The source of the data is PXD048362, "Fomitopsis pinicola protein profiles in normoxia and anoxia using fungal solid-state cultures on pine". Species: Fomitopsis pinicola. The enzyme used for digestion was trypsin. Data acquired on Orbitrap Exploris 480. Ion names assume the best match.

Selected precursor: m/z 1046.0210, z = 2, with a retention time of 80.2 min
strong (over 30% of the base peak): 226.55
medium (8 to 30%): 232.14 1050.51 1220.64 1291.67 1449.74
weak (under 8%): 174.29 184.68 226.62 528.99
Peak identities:
232.14,y2
1050.51,y10
1220.64,y12
1291.67,y13
1449.74,y15
Proposed sequence: VGDAADLGTAGITALAYSPN(deam)GR (55%)